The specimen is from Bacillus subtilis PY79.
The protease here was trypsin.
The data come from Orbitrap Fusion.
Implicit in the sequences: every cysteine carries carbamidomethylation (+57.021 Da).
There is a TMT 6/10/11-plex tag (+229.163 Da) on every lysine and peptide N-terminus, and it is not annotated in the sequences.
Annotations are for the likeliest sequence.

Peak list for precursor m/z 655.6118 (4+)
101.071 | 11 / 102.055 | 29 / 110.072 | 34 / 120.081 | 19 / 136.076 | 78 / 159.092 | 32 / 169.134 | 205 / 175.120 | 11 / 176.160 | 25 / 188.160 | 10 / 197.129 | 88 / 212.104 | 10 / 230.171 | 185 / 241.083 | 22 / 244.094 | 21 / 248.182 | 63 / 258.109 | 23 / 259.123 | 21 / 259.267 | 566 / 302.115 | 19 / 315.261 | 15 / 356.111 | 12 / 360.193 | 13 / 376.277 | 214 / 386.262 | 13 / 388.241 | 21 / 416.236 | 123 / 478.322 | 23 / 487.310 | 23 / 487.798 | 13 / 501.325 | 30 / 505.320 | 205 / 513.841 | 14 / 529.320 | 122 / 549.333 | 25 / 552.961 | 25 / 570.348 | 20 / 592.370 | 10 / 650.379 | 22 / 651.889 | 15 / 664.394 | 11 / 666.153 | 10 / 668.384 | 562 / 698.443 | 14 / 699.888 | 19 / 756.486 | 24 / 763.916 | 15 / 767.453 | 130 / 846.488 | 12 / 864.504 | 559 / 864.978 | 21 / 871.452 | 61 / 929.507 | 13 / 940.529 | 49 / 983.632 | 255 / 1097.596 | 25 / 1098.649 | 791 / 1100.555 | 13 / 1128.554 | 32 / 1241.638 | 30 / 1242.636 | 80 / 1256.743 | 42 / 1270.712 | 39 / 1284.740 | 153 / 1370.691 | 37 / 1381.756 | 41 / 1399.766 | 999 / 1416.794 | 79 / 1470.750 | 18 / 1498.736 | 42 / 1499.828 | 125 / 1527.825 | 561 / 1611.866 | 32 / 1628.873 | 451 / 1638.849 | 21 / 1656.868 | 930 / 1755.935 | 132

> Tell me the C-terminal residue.
It is lysine (K).

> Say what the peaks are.
Imm-Q at 101.07 | Imm-E at 102.06 | Imm-Y at 136.08 | Imm-W at 159.09 | VP-CO internal at 169.13 | VP internal at 197.13 | cleaved tag at 230.17 | DQ internal at 244.09 | QE internal at 258.11 | DW internal at 302.12 | PVY internal at 360.19 | y_1 at 376.28 | a_2 at 388.24 | b_2 at 416.24 | y_2-H2O at 487.31 | a_3 at 501.33 | y_2 at 505.32 | b_3 at 529.32 | PKD internal at 570.35 | y_3-H2O at 650.38 | y_3 at 668.38 | y_4 at 767.45 | y_5-H2O at 846.49 | y_5 at 864.50 | PKDWD internal at 871.45 | b_5 at 983.63 | b_6 at 1098.65 | a_7 at 1256.74 | b_7 at 1284.74 | b_8-H2O at 1381.76 | b_8 at 1399.77 | a_9 at 1499.83 | b_9 at 1527.83 | a_10 at 1628.87 | b_10-H2O at 1638.85 | b_10 at 1656.87 | b_11 at 1755.94

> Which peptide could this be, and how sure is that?
GELPKDWDQEVPVYEK
Probability: 99%
Close rivals: none close

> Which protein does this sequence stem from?
Transketolase (tkt, P45694), residues 335 to 350.